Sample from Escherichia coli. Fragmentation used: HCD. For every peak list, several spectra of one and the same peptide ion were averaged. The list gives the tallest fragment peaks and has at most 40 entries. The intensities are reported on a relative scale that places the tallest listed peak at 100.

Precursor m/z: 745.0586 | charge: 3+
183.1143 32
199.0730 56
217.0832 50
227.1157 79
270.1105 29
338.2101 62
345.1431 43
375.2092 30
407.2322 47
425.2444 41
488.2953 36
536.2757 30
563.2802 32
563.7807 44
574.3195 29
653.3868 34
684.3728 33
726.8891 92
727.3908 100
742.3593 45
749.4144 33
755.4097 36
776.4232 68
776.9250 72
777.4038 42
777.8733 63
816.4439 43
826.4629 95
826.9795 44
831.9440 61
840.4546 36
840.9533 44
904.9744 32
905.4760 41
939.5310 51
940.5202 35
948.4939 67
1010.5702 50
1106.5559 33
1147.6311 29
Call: Q[Gln->pyro-Glu]LLSEQVSAFHALAASLKEHA (prob. 0.99)
PTMs: cyclisation to pyroglutamate on Q1 | Chemical formula: C100H157N27O31 | Calculated mass: 2232.1539 Da | Order not fixed by the main ion series: Q1-L3, S8-F10, L13-A14, S16-E19, H20-A21
Matched peaks:
mz,ion
227.12,y2
684.37,y6
755.41,y7
939.53,y9
1010.57,y10
1147.63,y11
574.32,y11++
726.89,y14++
776.42,y15++
840.45,y16++
904.97,y17++
948.49,y18++
338.21,b3
425.24,b4
831.94,y16-NH3++
407.23,b4-H2O
536.28,b5-H2O
199.07,internal SE-H2O
217.08,internal SE
345.14,internal SEQ
727.39,y14++ isotope
776.93,y15++ isotope
840.95,y16++ isotope
905.48,y17++ isotope
940.52,y9 isotope